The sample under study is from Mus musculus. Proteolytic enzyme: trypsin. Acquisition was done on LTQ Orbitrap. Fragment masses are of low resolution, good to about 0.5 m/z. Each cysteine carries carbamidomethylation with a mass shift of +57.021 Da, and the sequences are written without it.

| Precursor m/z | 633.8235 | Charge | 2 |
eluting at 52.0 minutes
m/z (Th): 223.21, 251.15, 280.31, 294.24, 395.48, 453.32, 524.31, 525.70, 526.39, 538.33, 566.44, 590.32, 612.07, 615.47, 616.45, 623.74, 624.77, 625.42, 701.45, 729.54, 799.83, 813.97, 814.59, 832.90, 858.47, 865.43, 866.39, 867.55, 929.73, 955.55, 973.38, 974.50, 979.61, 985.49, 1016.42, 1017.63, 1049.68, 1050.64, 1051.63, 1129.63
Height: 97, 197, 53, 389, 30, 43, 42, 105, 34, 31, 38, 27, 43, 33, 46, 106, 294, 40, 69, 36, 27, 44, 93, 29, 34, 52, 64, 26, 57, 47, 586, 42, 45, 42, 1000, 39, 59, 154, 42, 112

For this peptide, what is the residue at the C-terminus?
Arginine (R)

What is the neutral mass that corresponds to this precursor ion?
The m/z less the proton mass (1.00728), all multiplied by 2, is 1265.632 Da.

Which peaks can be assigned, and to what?
294.24	y2+
538.33	y4+
814.59	y6+
1016.42	y8+
1129.63	y9+
251.15	b2+
453.32	b4+
566.44	b5+
729.54	b6+
858.47	b7+
973.38	b8+
955.55	b8-H2O+
223.21	a2+
624.77	precursor-H2O++
974.50	b8+ M+1

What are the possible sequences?
HISDLYEDLR[Label:13C(6)], confident

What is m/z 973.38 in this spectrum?
m/z 973.38 represents b8+, namely the first 8 residues (HISDLYED), charge 1+.

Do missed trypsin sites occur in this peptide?
There are none.